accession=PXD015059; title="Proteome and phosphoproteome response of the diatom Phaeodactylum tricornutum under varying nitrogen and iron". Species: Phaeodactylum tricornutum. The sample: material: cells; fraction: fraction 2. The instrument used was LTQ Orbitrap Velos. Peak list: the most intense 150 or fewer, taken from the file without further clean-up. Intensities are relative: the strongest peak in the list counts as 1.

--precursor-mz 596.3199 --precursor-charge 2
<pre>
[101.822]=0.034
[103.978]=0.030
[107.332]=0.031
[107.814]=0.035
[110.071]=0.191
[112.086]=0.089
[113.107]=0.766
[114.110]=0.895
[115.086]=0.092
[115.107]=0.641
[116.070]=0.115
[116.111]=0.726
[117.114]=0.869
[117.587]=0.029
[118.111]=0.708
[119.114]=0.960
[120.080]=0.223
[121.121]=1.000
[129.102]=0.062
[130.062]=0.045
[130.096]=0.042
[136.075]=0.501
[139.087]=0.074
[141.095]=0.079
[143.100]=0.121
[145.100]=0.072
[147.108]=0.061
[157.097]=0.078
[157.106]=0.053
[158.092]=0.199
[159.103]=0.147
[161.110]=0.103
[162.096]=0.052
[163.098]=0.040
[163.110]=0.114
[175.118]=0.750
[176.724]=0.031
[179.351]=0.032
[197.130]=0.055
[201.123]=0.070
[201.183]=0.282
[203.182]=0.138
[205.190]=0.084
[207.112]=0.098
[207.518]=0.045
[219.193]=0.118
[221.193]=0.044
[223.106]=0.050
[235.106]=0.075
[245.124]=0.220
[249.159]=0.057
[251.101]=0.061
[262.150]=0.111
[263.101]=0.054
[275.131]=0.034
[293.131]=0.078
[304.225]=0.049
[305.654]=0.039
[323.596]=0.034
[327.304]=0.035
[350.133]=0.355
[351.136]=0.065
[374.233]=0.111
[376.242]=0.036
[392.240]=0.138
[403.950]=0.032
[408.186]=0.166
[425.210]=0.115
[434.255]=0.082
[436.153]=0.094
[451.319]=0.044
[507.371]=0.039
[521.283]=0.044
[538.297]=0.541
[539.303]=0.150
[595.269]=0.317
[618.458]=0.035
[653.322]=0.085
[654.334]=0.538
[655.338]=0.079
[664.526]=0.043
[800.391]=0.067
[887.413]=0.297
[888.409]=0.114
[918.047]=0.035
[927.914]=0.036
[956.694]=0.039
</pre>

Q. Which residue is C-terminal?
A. Arginine, R.

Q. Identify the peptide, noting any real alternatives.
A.
- [+304.2054]-SFDIYSR, firm, 99%

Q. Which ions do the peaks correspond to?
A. 112.086 (imm. R-NH3), 113.107 (reporter), 114.110 (reporter), 115.107 (reporter), 116.111 (reporter), 117.114 (reporter), 118.111 (reporter), 119.114 (reporter), 121.121 (reporter), 136.075 (imm. Y), 157.106 (y_1-H2O), 158.092 (y_1-NH3), 175.118 (y_1), 223.106 (int(YS-CO)), 235.106 (int(FD-CO)), 245.124 (y_2-NH3), 251.101 (int(YS)), 262.150 (y_2), 263.101 (int(FD)), 392.240 (b_1), 408.186 (y_3-NH3), 425.210 (y_3), 538.297 (y_4), 539.303 (y_4 isotope), 653.322 (y_5), 654.334 (b_3), 655.338 (b_3 isotope), 800.391 (y_6)

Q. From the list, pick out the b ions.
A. b1 and b3.

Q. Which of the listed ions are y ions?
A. y1, y2, y3, y4, y5 and y6.

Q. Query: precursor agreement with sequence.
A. Compared with the calculated m/z (596.3192), the error amounts to +1.2 ppm.

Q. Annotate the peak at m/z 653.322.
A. At m/z 653.322 the ion is y_5, which denotes the last 5 residues (DIYSR), charge 1+.